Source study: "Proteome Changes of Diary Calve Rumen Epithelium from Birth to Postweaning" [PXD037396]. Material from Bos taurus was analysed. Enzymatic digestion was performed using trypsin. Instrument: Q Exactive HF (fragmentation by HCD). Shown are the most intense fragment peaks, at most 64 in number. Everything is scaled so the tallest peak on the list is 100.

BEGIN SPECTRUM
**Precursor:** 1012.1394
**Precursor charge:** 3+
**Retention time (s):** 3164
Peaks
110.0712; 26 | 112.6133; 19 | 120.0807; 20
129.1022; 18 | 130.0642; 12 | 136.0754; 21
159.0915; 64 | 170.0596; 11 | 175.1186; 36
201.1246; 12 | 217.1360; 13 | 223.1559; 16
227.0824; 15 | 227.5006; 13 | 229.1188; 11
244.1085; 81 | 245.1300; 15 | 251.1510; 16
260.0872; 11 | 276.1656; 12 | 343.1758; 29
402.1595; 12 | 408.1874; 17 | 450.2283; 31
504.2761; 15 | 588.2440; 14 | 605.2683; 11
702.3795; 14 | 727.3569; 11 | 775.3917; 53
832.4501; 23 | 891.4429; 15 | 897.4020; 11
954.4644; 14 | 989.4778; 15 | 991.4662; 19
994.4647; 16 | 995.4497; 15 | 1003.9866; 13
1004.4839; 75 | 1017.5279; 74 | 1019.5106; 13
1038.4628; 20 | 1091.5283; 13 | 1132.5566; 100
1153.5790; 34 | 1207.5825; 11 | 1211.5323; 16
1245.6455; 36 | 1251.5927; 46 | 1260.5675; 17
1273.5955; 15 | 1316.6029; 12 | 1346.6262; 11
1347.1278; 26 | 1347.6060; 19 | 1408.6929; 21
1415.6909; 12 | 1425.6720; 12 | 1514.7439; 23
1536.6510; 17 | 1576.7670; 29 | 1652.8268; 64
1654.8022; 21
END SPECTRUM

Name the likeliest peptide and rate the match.
* WGVFDEYNNEKPFYIN[+0.9840]GQSQIEVTR - 99%

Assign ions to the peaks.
[(120.0807, "immonium F"), (136.0754, "immonium Y"), (159.0915, "immonium W"), (175.1186, "y(1)"), (201.1246, "VT internal"), (229.1188, "IN[+0.9840] internal"), (244.1085, "b(2)"), (245.1300, "PF internal"), (276.1656, "y(2)"), (343.1758, "b(3)"), (408.1874, "PFY internal"), (504.2761, "y(4)"), (605.2683, "b(5)"), (832.4501, "y(7)"), (1003.9866, "y(17)-NH3++"), (1017.5279, "y(9)"), (1132.5566, "y(10)"), (1245.6455, "y(11)"), (1346.6262, "y(22)++"), (1347.1278, "y(22)++ iso1"), (1408.6929, "y(12)"), (1652.8268, "y(14)")]